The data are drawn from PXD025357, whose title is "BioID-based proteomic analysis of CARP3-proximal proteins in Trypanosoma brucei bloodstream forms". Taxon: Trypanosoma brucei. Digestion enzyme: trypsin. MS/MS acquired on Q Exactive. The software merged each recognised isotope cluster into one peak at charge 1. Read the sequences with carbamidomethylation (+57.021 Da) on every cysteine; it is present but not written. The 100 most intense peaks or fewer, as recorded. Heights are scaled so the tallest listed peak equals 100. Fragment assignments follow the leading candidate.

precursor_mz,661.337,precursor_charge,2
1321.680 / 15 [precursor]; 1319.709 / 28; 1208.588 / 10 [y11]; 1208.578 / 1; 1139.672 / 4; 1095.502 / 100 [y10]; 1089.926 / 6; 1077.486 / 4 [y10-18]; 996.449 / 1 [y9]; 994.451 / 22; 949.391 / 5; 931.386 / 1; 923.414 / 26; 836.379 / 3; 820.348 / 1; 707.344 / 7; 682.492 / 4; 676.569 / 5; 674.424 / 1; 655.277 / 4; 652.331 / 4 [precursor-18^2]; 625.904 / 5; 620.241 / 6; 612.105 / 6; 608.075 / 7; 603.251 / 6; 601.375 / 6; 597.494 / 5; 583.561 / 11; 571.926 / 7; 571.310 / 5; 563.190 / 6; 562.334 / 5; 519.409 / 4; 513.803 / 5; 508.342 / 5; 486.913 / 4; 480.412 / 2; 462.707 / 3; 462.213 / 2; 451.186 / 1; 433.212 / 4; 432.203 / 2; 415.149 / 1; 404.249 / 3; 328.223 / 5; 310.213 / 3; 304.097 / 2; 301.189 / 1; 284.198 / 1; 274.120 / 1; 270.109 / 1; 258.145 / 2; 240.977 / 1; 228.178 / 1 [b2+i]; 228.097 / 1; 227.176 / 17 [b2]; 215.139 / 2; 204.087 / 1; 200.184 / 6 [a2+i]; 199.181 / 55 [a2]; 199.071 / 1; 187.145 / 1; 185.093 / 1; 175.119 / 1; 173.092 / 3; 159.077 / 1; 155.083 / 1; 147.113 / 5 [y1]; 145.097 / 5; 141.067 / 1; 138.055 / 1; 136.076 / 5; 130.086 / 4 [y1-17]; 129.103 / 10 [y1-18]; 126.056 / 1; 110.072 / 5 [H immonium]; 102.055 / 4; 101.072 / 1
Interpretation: IIVFSGFHGCGK
How sure: fairly high, 90%
Not ruled out: nothing close
Mods: only the fixed ones; Matched intensity: 47%; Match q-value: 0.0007; Source protein: Tuzin (Tb04.26G5.90, Q585L1); Organism: Trypanosoma brucei; Order not fixed by the main ion series: F4-G11